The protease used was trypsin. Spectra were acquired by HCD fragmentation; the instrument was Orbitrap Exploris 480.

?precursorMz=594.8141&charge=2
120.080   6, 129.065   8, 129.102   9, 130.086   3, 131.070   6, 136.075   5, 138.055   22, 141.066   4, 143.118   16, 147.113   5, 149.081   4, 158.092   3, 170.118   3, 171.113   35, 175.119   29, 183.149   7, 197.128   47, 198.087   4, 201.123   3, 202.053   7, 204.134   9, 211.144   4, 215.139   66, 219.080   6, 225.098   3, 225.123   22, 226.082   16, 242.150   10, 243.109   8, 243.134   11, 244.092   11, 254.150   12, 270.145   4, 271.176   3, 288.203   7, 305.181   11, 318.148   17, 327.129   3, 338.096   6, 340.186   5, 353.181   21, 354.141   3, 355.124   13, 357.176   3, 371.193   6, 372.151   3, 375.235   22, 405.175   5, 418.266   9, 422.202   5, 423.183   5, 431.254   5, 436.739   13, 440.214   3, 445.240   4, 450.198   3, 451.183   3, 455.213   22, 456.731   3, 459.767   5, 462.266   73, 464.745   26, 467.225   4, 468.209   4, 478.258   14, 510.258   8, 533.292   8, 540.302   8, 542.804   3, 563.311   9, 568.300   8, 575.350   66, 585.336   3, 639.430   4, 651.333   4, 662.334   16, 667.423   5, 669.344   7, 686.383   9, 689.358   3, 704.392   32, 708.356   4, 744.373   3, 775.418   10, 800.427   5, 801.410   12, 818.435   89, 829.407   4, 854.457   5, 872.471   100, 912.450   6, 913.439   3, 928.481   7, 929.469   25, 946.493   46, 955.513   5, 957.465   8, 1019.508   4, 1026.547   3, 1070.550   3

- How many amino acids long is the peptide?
  10 amino acid residues.

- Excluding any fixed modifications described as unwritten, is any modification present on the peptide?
  No, none.

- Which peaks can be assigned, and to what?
    158.092 y1-NH3
  175.119 y1
  201.123 internal LS
  215.139 a2
  225.123 b2-H2O
  226.082 internal NE-H2O
  242.150 internal LQ
  243.109 internal QN
  243.134 b2
  244.092 internal NE
  271.176 y2-NH3
  288.203 y2
  353.181 b3-H2O
  354.141 internal QNE-H2O
  357.176 internal NEL
  371.193 b3
  372.151 internal QNE
  375.235 y3
  445.240 y4-NH3
  462.266 y4
  464.745 y8-H2O^2
  467.225 b4-H2O
  468.209 b4-NH3
  575.350 y5
  686.383 y6-H2O
  704.392 y6
  800.427 y7-H2O
  801.410 y7-NH3
  818.435 y7
  928.481 y8-H2O
  929.469 y8-NH3
  946.493 y8

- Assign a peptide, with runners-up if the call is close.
    ELQNELSSIR (prob. 0.99)

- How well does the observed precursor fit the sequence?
  theoretical_mz=594.8146; error=-0.8 ppm.

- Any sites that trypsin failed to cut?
  No missed cleavages.

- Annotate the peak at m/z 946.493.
  Peak m/z 946.493 -> y8: the last 8 residues (QNELSSIR), charge 1+.

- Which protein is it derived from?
  RING-type E3 ubiquitin transferase (AXG93_773s1640, A0A176WA75), residues 579 to 588 (other genes whose proteins hold it: 1).